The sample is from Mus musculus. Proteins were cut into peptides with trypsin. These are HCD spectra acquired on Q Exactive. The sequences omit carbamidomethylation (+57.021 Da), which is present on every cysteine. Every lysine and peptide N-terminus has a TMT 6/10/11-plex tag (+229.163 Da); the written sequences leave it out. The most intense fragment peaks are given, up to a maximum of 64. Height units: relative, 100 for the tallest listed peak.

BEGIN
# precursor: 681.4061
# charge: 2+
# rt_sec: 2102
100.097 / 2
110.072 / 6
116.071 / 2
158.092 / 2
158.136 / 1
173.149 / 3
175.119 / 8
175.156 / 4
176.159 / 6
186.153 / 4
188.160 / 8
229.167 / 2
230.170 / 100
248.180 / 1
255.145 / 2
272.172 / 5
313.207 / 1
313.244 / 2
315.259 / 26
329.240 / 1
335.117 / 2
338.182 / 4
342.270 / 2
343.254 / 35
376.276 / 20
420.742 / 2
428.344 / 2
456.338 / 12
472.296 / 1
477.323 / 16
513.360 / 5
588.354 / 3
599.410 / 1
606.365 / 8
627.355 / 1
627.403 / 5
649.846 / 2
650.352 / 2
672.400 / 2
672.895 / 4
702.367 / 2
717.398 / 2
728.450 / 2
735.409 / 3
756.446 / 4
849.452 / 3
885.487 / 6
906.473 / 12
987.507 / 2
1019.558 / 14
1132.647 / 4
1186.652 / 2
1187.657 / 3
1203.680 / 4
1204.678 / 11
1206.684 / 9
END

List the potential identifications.
ILGNEETK 0.99

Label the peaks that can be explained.
y1 at 376.276, y2 at 477.323, y3 at 606.365, y4 at 735.409, y5 at 849.452, y6 at 906.473, y7 at 1019.558, b1 at 343.254, b2 at 456.338, b3 at 513.360, b4 at 627.403, b5 at 756.446, b6 at 885.487, y3-H2O at 588.354, y4-H2O at 717.398, a1 at 315.259, a2 at 428.344, a4 at 599.410, a5 at 728.450, p-H2O++ at 672.400, p-NH3++ at 672.895, tag ion at 230.170